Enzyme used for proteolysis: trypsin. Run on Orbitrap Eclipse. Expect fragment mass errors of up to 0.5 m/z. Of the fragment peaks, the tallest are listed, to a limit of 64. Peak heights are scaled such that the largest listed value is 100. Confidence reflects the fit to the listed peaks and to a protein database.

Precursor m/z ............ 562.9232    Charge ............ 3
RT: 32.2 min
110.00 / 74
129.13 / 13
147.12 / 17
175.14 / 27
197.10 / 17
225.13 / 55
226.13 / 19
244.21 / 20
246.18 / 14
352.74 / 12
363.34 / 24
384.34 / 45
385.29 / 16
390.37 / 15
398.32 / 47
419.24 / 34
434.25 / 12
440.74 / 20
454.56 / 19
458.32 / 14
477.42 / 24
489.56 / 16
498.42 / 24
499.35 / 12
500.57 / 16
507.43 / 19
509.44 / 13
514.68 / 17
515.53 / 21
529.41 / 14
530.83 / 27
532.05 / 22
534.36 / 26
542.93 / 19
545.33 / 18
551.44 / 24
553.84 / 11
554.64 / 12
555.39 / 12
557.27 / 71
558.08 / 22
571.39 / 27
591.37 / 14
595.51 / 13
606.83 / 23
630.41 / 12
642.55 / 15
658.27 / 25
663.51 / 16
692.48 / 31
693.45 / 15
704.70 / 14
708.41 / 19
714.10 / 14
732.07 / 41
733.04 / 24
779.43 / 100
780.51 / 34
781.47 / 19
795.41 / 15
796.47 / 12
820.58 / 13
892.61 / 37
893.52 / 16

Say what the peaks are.
mz,ion
175.14,y1 +R
419.24,y3 +ML
534.36,y4 +D
591.37,y5 +G
692.48,y6 +T
779.43,y7 +S
390.37,y7²⁺
892.61,y8 +L
515.53,y9²⁺ +H
595.51,y10²⁺ +C(cam)
732.07,y12²⁺ +C(cam)L
225.13,b2 +SH
658.27,b5 +C(cam)LC(cam)
795.41,b6 +H
398.32,b6²⁺
498.42,b8²⁺ +LS
557.27,parent-H2O³⁺
110.00,imm H
693.45,y6 iso1
780.51,y7 iso1
893.52,y8 iso1

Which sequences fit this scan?
SHC(cam)LC(cam)HLSTGDMLR 99%

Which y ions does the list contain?
y1, y3, y4, y5, y6, y7, y8, y9, y10 and y12.

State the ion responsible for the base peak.
The peak at m/z 779.43 belongs to y7, i.e. the last 7 residues (STGDMLR), charge 1+.

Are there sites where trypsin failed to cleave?
There are none.

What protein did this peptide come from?
Adenylate kinase, putative (TGME49_224900, A0A125YJX9), residues 59 to 72.